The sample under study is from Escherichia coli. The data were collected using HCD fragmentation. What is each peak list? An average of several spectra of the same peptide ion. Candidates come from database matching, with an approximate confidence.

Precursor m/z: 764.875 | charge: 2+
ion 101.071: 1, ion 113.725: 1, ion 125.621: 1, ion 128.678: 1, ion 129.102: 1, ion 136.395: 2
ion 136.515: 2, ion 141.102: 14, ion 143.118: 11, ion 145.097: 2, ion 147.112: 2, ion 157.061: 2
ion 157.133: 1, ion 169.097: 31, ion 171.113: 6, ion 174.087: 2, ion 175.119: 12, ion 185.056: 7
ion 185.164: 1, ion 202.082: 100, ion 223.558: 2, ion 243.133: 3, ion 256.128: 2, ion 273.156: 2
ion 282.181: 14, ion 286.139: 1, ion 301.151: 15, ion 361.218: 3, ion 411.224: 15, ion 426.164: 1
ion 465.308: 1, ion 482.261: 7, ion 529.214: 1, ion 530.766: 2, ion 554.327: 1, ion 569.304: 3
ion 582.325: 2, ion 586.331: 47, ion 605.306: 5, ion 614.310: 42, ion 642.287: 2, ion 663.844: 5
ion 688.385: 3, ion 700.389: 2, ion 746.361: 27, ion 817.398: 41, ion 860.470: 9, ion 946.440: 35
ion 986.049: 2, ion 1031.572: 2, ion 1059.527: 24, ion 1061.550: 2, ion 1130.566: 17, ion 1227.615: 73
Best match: SNVPALEAC(cm)PQK(cm)R
Confidence in the match: 99%
Mods: carboxymethylation on C9 and carboxymethylation on K12
Chemical formula: C63H105N19O23S
Monoisotopic mass: 1527.7351 Da
Explained intensity: 38%
Protein's organism: Escherichia coli
Identified fragments:
175.119	y1
361.218	y2
586.331	y4
202.082	b2
301.151	b3
582.325	b6
569.304	y4-NH3
185.056	b2-NH3
174.087	a2
273.156	a3
554.327	a6
282.181	PAL internal
411.224	PALE internal
482.261	PALEA internal
101.071	immonium Q